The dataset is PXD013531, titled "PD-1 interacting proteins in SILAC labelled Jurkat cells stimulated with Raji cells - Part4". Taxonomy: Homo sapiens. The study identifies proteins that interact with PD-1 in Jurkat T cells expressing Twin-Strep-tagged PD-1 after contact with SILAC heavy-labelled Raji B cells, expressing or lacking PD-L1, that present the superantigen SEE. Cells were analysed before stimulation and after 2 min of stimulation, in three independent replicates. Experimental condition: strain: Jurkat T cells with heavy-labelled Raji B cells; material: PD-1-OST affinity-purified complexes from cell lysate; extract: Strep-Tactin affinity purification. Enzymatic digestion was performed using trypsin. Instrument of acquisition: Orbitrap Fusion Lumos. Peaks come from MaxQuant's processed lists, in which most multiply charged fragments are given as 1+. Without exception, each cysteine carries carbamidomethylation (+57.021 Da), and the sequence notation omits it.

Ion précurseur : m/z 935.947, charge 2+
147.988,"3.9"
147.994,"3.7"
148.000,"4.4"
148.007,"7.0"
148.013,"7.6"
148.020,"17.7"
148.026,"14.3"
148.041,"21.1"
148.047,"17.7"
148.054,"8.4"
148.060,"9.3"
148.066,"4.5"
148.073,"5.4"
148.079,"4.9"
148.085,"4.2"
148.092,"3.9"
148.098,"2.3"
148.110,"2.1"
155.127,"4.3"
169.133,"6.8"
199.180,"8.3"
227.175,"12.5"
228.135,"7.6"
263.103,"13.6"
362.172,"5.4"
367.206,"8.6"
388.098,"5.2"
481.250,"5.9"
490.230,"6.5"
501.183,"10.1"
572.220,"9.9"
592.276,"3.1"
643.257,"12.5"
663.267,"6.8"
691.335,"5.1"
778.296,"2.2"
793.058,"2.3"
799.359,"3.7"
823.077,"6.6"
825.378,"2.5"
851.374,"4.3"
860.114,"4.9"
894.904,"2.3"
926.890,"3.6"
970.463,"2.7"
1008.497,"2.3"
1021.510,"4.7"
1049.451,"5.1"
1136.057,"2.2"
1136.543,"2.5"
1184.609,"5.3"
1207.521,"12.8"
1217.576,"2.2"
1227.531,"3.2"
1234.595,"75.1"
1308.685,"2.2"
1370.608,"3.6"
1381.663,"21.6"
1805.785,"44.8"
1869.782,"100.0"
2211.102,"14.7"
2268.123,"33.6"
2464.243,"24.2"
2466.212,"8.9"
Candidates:
- FDVQFPENNWINPDK[Label:13C(6)15N(2)] - confident, 99%
Molecular formula: C80[13C]6H119N19[15N]2O26 | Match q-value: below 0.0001 | Taxon: Homo sapiens | Residues whose order the peaks leave open: F1-D2, P6-E7, N8-I11, P13-D14
Fragment matches:
- 155.127: y1
- 263.103: b2
- 362.172: b3
- 367.206: y3
- 481.250: y4
- 490.230: b4
- 691.335: y11²⁺
- 1008.497: y8
- 1217.576: y10-NH3
- 1234.595: y10
- 1381.663: y11